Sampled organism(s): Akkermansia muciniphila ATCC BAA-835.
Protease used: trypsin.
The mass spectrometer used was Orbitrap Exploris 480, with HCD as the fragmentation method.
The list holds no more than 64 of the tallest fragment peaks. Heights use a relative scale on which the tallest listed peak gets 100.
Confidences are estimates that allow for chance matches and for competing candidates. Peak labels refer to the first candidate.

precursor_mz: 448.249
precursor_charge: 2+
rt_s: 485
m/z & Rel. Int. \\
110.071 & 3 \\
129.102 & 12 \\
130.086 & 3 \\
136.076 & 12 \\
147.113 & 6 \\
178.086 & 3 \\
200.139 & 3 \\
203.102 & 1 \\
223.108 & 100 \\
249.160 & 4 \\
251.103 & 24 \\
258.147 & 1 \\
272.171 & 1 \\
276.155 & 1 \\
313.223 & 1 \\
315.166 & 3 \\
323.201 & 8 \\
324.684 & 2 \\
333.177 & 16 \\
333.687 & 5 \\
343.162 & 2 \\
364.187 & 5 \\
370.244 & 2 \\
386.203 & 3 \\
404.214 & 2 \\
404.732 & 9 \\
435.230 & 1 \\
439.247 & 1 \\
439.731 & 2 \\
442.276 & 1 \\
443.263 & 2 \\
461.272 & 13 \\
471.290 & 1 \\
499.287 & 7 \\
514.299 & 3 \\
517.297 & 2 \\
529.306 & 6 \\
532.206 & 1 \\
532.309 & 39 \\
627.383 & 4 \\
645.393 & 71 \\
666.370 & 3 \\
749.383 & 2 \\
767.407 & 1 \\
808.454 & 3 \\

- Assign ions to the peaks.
  - 147.11: y1
- 276.16: y2
- 333.18: y3
- 461.27: y4
- 532.31: y5
- 645.39: y6
- 323.20: y6^2+
- 808.45: y7
- 404.73: y7^2+
- 251.10: b2
- 364.19: b3
- 749.38: b7
- 129.10: y1-H2O
- 130.09: y1-NH3
- 258.15: y2-H2O
- 315.17: y3-H2O
- 443.26: y4-H2O
- 514.30: y5-H2O
- 627.38: y6-H2O
- 223.11: a2
- 439.25: p-H2O^2+
- 439.73: p-NH3^2+
- 200.14: int(AK)
- 313.22: int(LAK)
- 370.24: int(LAKG)
- 386.20: int(AKGE)
- 136.08: immonium Y

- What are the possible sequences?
  SYLAKGEK, probability 99%

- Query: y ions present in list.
  y1, y2, y3, y4, y5, y6 and y7.